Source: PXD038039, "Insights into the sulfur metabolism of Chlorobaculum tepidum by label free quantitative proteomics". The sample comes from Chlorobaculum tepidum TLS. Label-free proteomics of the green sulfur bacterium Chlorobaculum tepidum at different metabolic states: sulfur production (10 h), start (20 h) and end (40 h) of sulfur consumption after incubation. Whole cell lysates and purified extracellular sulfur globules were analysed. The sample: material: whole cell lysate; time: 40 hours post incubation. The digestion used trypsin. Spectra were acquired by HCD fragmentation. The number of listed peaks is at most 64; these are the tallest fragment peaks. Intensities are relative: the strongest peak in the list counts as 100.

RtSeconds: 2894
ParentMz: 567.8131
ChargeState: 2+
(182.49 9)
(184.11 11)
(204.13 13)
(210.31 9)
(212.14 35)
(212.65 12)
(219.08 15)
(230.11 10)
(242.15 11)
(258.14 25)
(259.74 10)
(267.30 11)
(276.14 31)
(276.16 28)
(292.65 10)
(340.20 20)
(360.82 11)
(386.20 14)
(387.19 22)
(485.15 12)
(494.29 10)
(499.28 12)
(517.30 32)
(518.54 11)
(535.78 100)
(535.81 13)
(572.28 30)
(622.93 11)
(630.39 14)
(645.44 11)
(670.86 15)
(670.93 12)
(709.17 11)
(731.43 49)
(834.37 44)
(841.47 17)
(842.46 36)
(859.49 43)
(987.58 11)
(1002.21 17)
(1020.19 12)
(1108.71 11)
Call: M[+15.9949]KQTLLQEK - 99%
Mods: oxidation on M1 | Explained intensity: 51% | Backbone bonds with an ion: 6 of 8 | Peptide ends: one end was not made by the enzyme
Assignments: 731.43 y6; 859.49 b7; 842.46 y7-NH3; 212.14 b2-CH4SO; 517.30 y4; 276.14 b2; 276.16 y2; 258.14 y2-H2O; 387.19 y3-NH3; 340.20 b3-CH4SO; 841.47 b7-H2O; 386.20 y3-H2O; 630.39 y5; 535.81 precursor-CH4SO^2; 499.28 y4-H2O; 242.15 int. LQ; 987.58 y8; 494.29 y8^2; 230.11 int. QT